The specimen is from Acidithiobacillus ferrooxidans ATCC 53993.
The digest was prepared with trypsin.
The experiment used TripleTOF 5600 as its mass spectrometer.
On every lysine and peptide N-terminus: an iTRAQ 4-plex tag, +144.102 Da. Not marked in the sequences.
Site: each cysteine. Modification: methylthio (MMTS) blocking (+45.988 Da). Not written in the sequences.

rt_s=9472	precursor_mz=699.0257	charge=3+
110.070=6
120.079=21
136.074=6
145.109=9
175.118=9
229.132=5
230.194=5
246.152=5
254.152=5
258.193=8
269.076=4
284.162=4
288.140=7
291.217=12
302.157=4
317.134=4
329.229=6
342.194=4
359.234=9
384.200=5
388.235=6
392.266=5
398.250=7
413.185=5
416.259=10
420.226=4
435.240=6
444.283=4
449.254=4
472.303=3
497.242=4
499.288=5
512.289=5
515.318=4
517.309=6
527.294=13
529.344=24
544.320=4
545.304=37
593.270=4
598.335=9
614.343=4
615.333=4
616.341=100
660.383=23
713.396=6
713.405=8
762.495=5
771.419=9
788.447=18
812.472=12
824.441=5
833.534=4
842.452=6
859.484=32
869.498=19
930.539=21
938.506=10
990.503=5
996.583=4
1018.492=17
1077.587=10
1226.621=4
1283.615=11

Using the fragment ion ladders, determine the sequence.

The 3+ precursor ion, m/z 699.0257, has neutral mass 2094.055 Da.

The y series is read from the C-terminus and starts from water plus a proton (19.018):
y1 175.118: +156.100 = R
y2 246.152: +71.034 = A
y3 359.234: +113.082 = L/I
y5 529.344: +170.110 = a mass that would fit A + V, or G + L/I
y6 660.383: +131.039 = M
y7 788.447: +128.064 = Q
y8 859.484: +71.037 = A
y10 1077.587: +218.103 = a mass that would fit A + F
y12 1283.615: +206.028 = a mass that would fit C(+45.99) + G
From the end of the y ladder to the whole peptide (MH+): 811.45 = a gap, left open

b ladder as read from the N-terminus, with a proton (1.007) as the base:
b1 258.193: +257.186 = L/I with the terminal +144.10
b2 329.229: +71.036 = A
b3 416.259: +87.030 = S
b4 545.304: +129.045 = E
b5 616.341: +71.037 = A
b6 713.396: +97.055 = P
b7 812.472: +99.076 = V
b8 869.498: +57.026 = G
b9 1018.492: +148.994 = C(+45.99)

Partial sequence: LASEAPVGC{218.103}AQM{170.110}LAR. L stands for leucine or isoleucine, which have the same mass.

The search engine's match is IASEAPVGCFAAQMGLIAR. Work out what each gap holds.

218.103 Da is FA, whose residues add up to 218.106.
170.110 Da is GL, whose residues add up to 170.106.
Calculated mass 2094.055 Da; observed 2094.055 Da.

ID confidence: near certain, 99%
Peak assignments: y1 175.118, y2 246.152, y3 359.234, y5 529.344, y6 660.383, y7 788.447, y8 859.484, y10 1077.587, y12 1283.615, b1 258.193, b2 329.229, b3 416.259, b4 545.304, b5 616.341, b6 713.396, b7 812.472, b8 869.498, b9 1018.492, y2-NH3 229.132, y7-NH3 771.419, y8-NH3 842.452, b3-H2O 398.250, b4-H2O 527.294, b5-H2O 598.335, a1 230.194, a4 517.309, internal PVG 254.152, immonium F 120.079, intact tag 145.109